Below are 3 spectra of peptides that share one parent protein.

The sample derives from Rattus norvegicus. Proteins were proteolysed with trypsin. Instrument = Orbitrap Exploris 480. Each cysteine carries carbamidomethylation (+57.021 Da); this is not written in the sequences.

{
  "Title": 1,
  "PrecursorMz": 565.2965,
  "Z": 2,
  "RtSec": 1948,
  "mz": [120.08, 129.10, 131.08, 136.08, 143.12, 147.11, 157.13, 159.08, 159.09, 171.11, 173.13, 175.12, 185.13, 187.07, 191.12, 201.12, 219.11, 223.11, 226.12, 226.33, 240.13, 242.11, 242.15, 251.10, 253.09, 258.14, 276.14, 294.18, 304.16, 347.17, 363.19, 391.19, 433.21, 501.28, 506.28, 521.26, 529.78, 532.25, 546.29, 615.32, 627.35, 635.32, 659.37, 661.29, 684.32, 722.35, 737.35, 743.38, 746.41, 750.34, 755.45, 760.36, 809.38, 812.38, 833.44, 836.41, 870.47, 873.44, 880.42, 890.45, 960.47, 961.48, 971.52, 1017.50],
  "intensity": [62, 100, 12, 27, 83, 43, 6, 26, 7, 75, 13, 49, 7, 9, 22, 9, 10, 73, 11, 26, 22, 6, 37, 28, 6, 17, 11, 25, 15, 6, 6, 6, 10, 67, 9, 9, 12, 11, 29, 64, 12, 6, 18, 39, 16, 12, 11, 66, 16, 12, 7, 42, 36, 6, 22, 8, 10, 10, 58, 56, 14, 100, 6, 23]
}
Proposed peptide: ASTDKYAVFK
P(correct): 99%
Annotated peaks: y1-H2O 129.10, imm(F) 120.08, y1 147.11, imm(Y) 136.08, b2 159.08, y2 294.18, y5 627.35, a2 131.08, y9^2 529.78, b7 737.35, y7 870.47, b8 836.41, y6 755.45, y8 971.52, b3-H2O 242.11
Probably mixed in: SYASSETMVR, 2+, precursor 565.76. Ions: y1 175.12, b2 251.10, y4 506.28, y5 635.32, y6 722.35, y7 809.38, y8 880.42

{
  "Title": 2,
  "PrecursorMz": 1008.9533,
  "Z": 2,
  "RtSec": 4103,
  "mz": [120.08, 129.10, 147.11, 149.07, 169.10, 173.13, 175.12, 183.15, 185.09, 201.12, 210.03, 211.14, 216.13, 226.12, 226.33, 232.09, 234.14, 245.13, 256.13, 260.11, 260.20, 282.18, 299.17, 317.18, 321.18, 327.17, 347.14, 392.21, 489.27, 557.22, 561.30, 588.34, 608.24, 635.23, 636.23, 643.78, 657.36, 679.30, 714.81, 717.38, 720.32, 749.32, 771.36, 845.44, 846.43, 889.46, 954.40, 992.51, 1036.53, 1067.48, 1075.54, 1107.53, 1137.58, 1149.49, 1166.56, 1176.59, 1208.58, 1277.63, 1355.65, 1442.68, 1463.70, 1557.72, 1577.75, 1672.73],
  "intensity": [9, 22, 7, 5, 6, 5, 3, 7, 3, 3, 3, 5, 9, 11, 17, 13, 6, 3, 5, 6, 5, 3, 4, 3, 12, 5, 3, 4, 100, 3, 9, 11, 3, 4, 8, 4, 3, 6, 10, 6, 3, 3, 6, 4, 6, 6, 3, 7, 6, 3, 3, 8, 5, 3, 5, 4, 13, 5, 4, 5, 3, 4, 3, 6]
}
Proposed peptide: SGSIDDSFTDFQEVPASSK
P(correct): 99%
Annotated peaks: y5 489.27, y1-H2O 129.10, b3 232.09, y11 1208.58, y3 321.18, y6 588.34, y2-H2O 216.13, imm(F) 120.08, y10 1107.53, y9 992.51, y1 147.11, y7 717.38, y15 1672.73, y2 234.14, int PA 169.10, b4-H2O 327.17, int PAS 256.13, y13 1442.68, int SI-CO 173.13, y12 1355.65, y4 392.21, y14 1557.72, y8 845.44, int SI 201.12, b6-H2O 557.22

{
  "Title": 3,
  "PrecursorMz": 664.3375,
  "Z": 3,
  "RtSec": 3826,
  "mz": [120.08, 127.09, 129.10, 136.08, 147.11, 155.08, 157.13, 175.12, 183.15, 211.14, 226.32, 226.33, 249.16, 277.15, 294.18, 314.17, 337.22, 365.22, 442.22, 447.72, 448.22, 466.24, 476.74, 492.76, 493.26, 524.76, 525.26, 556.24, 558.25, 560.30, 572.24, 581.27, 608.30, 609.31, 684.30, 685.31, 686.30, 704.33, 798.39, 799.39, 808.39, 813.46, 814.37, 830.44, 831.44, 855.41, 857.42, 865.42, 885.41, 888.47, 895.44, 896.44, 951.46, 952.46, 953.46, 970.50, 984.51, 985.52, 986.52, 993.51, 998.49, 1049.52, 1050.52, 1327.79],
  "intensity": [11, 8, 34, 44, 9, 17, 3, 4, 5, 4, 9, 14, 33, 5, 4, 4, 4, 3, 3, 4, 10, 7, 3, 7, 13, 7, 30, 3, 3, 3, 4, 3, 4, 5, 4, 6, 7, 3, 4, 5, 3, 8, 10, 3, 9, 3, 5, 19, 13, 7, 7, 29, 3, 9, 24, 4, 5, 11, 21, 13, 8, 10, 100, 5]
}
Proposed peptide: NRDDALEAIKGNLDGFSR
P(correct): 99%
Annotated peaks: y8 865.42, y9 993.51, b8 885.41, imm(F) 120.08, b7 814.37, b9 998.49, y4 466.24, y1 175.12, a9 970.50, b5 572.24, y5 581.27, y7 808.39

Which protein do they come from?
Synergin gamma (Synrg, Q9JKC9).

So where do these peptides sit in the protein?
NRDDALEAIKGNLDGFSR (161-178), SGSIDDSFTDFQEVPASSK (565-583), ASTDKYAVFK (605-614).

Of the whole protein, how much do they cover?
Covered: 47 of 1329 residues = 4%.